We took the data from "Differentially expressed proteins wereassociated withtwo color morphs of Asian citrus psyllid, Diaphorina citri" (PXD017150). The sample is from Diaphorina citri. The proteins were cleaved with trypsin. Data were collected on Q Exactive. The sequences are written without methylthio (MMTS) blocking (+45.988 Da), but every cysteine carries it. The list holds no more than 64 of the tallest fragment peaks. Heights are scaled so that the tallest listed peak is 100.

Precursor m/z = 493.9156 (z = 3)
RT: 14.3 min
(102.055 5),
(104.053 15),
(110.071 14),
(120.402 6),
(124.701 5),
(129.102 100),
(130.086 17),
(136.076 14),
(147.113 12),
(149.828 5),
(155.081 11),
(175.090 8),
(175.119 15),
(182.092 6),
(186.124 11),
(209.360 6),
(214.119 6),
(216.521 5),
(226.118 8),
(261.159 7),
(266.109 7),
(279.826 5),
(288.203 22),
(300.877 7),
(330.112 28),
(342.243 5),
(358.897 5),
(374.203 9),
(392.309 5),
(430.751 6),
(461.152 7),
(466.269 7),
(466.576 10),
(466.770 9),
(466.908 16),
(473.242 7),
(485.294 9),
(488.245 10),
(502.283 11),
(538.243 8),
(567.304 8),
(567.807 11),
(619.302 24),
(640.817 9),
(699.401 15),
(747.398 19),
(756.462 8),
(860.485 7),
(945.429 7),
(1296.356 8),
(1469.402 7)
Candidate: QAM(ox)MAALKEQTNK
Est. probability: 98%
Alternatives: none
Mods: oxidation on M3
Chemical formula: C60H106N18O21S2
Error: +1.9 ppm
Backbone bonds with an ion: 8 of 12
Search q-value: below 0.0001
Stretches of unproven order: Q1-A2, M4-A5, E9-T11
Annotation:
m/z 129.102: y1-H2O
m/z 330.112: b3-NH3
m/z 619.302: y5
m/z 747.398: y6
m/z 130.086: y1-NH3
m/z 104.053: imm. M
m/z 147.113: y1
m/z 488.245: parent-NH3³⁺
m/z 374.203: y6²⁺
m/z 640.817: y11²⁺
m/z 567.304: y10²⁺
m/z 461.152: b4-NH3
m/z 261.159: y2
m/z 466.269: y8²⁺
m/z 473.242: y4-NH3
m/z 860.485: y7
m/z 430.751: y7²⁺
m/z 182.092: b2-H2O
m/z 102.055: imm. E